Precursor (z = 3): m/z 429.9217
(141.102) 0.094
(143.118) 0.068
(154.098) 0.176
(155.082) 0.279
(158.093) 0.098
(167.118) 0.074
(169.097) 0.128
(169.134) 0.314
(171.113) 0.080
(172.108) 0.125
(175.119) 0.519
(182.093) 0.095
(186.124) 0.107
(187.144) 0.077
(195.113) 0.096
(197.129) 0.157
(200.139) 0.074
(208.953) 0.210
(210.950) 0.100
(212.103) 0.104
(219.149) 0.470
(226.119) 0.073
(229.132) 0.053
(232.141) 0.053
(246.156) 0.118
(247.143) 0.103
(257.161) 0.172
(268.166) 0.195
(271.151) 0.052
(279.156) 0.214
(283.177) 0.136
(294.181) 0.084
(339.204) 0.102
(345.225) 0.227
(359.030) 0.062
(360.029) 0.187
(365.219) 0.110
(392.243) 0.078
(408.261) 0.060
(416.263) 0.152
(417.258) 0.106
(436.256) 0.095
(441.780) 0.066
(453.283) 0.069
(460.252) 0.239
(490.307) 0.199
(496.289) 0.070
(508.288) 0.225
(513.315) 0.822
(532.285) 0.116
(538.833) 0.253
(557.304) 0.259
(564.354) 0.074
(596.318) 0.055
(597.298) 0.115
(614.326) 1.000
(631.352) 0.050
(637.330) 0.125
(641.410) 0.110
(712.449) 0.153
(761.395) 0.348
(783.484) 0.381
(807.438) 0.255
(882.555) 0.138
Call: GGPPPVAAKPALGR
How sure: firm, 99%
PTMs: none; Elemental formula: C58H98N18O15; Monoisotopic mass: 1286.7459 Da; Intensity explained: 39%; Bond coverage: 11 of 13; From protein: Tight junction protein 2 (TJP2, A0A3Q2HXA2); Organism: Equus caballus; Observed mass: 1286.743 Da; Order taken from the database: G1-P3
What each peak is: 513.32 y5 | 175.12 y1 | 783.48 y8 | 538.83 y11(2+) | 345.23 y3 | 490.31 y10(2+) | 268.17 int. PVA | 257.16 y5(2+) | 712.45 y7 | 416.26 y4 | 882.56 y9 | 365.22 int. PPVA | 641.41 y6 | 212.10 b3 | 339.20 int. PVAA | 158.09 y1-17 | 436.26 int. PPVAA | 294.18 int. PPV | 392.24 y8(2+) | 564.35 int. PPVAAK | 496.29 y5-17 | 441.78 y9(2+) | 232.14 y2
Looks chimeric with: VFGPGVER, 2+, precursor 430.73. Ions: 247.14 b2 | 460.25 y4 | 557.30 y5 | 614.33 y6 | 761.40 y7

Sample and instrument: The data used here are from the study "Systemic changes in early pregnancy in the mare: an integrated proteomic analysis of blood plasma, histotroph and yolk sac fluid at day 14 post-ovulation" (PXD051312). The origin of the sample is Equus caballus. Digestion was done with trypsin. MS/MS fragmentation: HCD.